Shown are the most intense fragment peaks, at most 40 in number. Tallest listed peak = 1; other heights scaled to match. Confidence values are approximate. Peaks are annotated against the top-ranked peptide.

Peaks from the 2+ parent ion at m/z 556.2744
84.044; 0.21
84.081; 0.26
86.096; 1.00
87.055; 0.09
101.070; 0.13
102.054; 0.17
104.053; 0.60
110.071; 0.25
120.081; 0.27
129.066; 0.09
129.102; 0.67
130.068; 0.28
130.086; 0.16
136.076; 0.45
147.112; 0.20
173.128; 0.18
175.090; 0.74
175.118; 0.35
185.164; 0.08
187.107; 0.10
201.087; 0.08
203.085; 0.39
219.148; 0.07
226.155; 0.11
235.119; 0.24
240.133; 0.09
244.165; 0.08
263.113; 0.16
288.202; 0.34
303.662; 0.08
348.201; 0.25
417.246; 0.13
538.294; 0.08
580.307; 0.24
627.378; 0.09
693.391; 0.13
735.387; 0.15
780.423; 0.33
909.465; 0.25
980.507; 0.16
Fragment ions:
mz,ion
86.096,imm. L/I
175.090,a2
104.053,imm. M
136.076,imm. Y
203.085,b2
175.118,y1
288.202,y2
780.423,y6
909.465,y7
580.307,y4
84.044,imm. E-H2O
102.054,imm. E
980.507,y8
693.391,y5
417.246,y3
201.087,int. AE
Leading candidate: MAESLYEIR, 99%
Modifications: none | Formula: C48H78N12O16S | Share of listed intensity explained: 57% | Bonds covered: 8 of 8 | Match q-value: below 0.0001 | Precursor neutral mass: 1110.534 Da | Residues the ladder does not order: none

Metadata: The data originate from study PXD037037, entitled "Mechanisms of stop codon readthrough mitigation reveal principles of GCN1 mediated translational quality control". The study's record names Caenorhabditis elegans and Homo sapiens. Protease used: trypsin. Spectra were acquired by HCD fragmentation; the instrument was Q Exactive HF.